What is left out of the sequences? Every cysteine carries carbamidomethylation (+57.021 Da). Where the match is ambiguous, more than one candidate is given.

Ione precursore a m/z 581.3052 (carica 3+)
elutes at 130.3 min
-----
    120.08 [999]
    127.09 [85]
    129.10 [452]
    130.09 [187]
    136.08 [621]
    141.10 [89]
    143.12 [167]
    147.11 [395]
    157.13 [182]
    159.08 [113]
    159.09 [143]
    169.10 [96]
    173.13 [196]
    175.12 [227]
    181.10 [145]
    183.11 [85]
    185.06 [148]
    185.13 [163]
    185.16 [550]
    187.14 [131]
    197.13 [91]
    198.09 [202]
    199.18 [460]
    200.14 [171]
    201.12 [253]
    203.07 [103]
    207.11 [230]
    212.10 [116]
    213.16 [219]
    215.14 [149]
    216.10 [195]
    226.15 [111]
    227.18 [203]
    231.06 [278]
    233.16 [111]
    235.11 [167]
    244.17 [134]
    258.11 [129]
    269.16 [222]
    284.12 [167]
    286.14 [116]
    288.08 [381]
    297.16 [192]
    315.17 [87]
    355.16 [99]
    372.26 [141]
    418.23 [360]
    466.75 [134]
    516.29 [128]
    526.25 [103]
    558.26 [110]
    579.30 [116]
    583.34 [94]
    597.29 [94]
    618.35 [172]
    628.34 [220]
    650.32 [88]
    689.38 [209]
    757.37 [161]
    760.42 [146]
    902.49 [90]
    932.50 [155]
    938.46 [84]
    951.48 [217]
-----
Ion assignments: y1 +K = 147.11 | y4 +PSS = 418.23 | y6 +SL = 618.35 | y7 +A = 689.38 | y8 +A = 760.42 | y10 +AA = 902.49 | b3 +GGT = 216.10 | b4 +V = 315.17 | y1-H2O = 129.10 | y1-NH3 = 130.09 | b3-H2O = 198.09 | b4-H2O = 297.16
Putative peptide: GGTVPADLEAAAASLPSSK
Conf.: 90%
Not ruled out: none
Mods: none
Theoretical neutral mass: 1740.8894 Da
Share of listed intensity explained: 21%
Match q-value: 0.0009
Organism: Homo sapiens
Measured neutral mass: 1740.894 Da
Order not shown by the fragments: G1-T3, P5-E9, S14-L15, P16-S18

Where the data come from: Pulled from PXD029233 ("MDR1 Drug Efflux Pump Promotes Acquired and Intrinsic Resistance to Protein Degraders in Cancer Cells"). Organism: Homo sapiens. Sample details: strain: SUM159; material: cancer cells; resistance: MZ1-resistant; extract: total proteome. The protease used was trypsin. The fragments were produced by HCD.